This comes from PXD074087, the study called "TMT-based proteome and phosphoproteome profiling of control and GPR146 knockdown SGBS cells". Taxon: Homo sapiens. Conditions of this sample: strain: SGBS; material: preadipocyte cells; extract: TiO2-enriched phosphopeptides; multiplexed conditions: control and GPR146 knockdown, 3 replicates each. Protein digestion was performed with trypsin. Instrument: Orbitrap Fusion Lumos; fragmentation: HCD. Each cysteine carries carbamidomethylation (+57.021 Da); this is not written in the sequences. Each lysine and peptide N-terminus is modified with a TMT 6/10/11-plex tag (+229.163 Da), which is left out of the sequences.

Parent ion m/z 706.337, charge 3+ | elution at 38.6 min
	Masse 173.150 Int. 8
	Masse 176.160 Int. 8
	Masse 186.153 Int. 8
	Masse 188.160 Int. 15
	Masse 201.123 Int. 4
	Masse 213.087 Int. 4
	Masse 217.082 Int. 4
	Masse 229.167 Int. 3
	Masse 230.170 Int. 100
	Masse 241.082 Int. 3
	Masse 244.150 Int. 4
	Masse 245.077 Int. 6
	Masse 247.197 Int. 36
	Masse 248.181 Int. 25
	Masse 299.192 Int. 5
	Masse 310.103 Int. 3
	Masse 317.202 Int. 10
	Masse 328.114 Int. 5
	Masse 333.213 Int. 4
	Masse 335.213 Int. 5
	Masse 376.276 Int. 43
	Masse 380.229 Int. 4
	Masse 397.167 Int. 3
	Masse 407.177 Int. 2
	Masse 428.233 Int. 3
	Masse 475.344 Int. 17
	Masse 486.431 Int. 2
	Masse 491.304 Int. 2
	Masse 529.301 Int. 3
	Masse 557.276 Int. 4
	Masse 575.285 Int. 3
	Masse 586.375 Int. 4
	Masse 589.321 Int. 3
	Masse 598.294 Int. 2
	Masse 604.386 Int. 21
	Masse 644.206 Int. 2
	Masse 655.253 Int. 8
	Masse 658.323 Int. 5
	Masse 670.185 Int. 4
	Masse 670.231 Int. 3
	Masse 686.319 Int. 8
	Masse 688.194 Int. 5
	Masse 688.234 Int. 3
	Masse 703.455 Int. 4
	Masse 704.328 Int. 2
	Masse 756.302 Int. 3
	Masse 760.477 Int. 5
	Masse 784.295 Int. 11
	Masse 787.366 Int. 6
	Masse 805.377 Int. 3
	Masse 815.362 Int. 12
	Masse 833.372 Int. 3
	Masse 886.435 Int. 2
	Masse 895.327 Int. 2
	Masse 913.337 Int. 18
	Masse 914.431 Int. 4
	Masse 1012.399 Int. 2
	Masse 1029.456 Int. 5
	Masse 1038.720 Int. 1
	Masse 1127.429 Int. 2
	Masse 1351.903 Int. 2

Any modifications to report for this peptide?
Yes, it has phosphorylation on S1.

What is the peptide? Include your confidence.
S[+79.9663]EEEEVDETGVEVK, probability 0.99

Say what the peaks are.
230.170  cleaved tag
376.276  y1
397.167  b1
428.233  b2-98
475.344  y2
557.276  b3-98
586.375  y3-18
604.386  y3
655.253  b3
686.319  b4-98
703.455  y4
756.302  a4
760.477  y5
784.295  b4
815.362  b5-98
895.327  b5-18
913.337  b5
914.431  b6-98
1012.399  b6
1029.456  b7-98
1127.429  b7

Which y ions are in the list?
y1, y2, y3, y4 and y5.

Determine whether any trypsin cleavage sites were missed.
The peptide contains none.